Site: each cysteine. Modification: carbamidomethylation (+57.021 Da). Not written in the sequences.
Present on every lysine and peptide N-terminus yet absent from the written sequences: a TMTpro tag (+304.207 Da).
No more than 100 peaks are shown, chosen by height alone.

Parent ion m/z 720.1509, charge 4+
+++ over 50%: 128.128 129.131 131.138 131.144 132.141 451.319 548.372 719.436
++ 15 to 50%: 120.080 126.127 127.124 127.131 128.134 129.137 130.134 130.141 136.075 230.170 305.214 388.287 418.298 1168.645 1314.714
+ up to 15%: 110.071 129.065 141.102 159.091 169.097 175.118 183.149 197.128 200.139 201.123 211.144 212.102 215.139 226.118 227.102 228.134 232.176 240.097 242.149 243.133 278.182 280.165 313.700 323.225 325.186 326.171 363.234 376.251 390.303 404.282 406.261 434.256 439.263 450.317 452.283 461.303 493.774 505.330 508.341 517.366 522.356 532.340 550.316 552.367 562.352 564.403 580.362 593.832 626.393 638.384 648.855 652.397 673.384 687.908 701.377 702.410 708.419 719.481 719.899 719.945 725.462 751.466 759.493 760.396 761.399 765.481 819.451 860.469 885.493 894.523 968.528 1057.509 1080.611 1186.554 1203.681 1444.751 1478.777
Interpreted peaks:
- 451.319: y1 +K
- 580.362: y2 +E
- 708.419: y3 +Q
- 418.298: b1 +L
- 278.182: b2++ +H
- 626.393: b3 +A
- 313.700: b3++
- 725.462: b4 +V
- 363.234: b4++
- 885.493: b5 +C
- 493.774: b6++ +T
- 550.316: b7++ +L
- 593.832: b8++ +S
- 1314.714: b9 +Q
- 562.352: y2-H2O
- 819.451: y4-NH3
- 968.528: b6-H2O
- 1168.645: b8-H2O
- 648.855: b9-H2O++
- 390.303: a1
- 110.071: imm H
- 305.214: whole tag
- 126.127: reporter ion
- 127.124: reporter ion
- 127.131: reporter ion
- 128.128: reporter ion
- 128.134: reporter ion
- 129.131: reporter ion
- 129.137: reporter ion
- 130.134: reporter ion
- 130.141: reporter ion
- 131.138: reporter ion
- 131.144: reporter ion
- 132.141: reporter ion
Best candidate: LHAVCTLSQMLEILQQQEK, 0.99
PTMs: only the fixed ones
Elemental formula: C113[13C]14H215N29[15N]4O37S2
Mass error: -0.1 ppm
Explained intensity: 59%
Protein match: Uridine 5'-monophosphate synthase (Umps, P13439)
Location: 170-188
Protein's organism: Mus musculus
Further peaks fit a co-eluting peptide: TPEEVIEYSAVFWER, charge 3, m/z 720.37; its peaks: y1 175.118, b4 761.399, b5 860.469, y8 1057.509, y9 1186.554

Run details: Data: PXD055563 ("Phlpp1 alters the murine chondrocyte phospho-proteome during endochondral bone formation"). Sample organism: Mus musculus. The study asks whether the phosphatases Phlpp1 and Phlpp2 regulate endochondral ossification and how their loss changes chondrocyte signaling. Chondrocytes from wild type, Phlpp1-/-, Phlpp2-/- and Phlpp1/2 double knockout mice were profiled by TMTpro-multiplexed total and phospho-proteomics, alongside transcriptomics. Sample details: material: chondrocytes; extract: total protein (unenriched); fraction: 01. Proteolysis: trypsin. What were the spectra measured on? Orbitrap Fusion Lumos.